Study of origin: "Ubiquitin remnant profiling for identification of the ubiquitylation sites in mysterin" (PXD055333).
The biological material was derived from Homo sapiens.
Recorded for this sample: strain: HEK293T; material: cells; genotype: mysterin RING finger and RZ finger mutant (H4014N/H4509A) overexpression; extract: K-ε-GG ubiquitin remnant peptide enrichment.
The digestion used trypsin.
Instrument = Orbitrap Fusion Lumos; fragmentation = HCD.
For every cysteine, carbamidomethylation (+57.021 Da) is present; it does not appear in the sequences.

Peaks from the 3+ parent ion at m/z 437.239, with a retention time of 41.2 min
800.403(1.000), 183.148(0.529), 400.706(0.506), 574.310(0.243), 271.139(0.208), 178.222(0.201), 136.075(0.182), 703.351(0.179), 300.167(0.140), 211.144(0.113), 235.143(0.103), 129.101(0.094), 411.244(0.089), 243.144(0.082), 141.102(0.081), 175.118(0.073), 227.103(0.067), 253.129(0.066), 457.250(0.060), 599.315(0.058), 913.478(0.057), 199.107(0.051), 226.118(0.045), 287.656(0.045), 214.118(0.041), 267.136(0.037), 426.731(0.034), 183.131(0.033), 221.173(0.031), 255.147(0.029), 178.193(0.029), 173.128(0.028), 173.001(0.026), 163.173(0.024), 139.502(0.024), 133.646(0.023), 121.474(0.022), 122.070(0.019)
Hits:
- GK(gg)PLPEYHVR - secure, 99%
Formula: C59H92N18O16
Calculated mass: 1308.6939 Da
Intensity explained: 71%
Taxon: Homo sapiens
Neutral mass: 1308.695 Da
Labelled peaks: 800.403 is y6, 183.148 is PL-28 internal, 400.706 is y6^2, 574.310 is y4, 136.075 is imm(Y), 703.351 is y5, 300.167 is b2, 211.144 is PL internal, 411.244 is y3, 175.118 is y1, 227.103 is PE internal, 457.250 is y7^2, 913.478 is y7, 199.107 is PE-28 internal, 287.656 is y4^2